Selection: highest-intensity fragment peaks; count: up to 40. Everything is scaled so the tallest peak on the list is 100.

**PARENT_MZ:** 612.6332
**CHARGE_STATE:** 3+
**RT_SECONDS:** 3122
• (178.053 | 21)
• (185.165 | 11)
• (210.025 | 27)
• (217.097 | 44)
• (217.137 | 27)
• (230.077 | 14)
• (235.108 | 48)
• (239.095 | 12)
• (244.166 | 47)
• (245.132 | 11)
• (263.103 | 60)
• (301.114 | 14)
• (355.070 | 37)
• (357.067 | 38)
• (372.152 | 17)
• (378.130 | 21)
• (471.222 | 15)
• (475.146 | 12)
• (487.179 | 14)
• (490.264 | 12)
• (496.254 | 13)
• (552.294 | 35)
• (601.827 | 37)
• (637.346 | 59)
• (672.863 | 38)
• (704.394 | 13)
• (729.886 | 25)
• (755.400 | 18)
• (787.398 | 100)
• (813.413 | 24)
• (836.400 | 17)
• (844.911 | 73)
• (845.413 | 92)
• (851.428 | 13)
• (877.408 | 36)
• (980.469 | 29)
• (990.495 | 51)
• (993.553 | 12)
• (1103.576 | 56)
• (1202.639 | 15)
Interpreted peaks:
244.166 → y(2)
877.408 → y(7)
990.495 → y(8)
1103.576 → y(9)
552.294 → y(9)^2+
1202.639 → y(10)
601.827 → y(10)^2+
637.346 → y(11)^2+
672.863 → y(12)^2+
729.886 → y(13)^2+
787.398 → y(14)^2+
844.911 → y(15)^2+
263.103 → b(2)
378.130 → b(3)
813.413 → y(7)-64
755.400 → y(14)-64^2+
475.146 → b(4)-17
235.108 → a(2)
230.077 → internal DN
301.114 → internal DNA
372.152 → internal DNAA
845.413 → y(15)^2+ isotope
Best candidate: FDDNAAVILNDKM(+15.99)EPK
Match confidence: near certain, 99%
Molecular formula: C79H126N20O28S | Calculated mass: 1834.8771 Da | Backbone bonds with an ion: 10 of 15 | From protein: Large ribosomal subunit protein uL14 (rplN, Q3ZZL4) | Protein positions: 79-94 | Taxon: Dehalococcoides mccartyi | Measured neutral mass: 1834.878 Da | Order not fixed by the main ion series: N10-E14, P15-K16

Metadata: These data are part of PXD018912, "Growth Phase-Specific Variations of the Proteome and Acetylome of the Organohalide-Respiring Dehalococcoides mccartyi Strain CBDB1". This one is from Dehalococcoides mccartyi CBDB1. Urea lysis with freeze/thaw and sonication, DTT/IAA, trypsin digestion, C18 desalting; acetyl-lysine peptides enriched with PTMScan antibody beads; nanoLC C18 100 min gradient, Orbitrap Fusion or Q Exactive HF, HCD data-dependent acquisition. The sample: strain: CBDB1; material: cells; medium: carbonate-buffered synthetic medium with acetate, hydrogen and 1,2,3-trichlorobenzene. Digested with trypsin.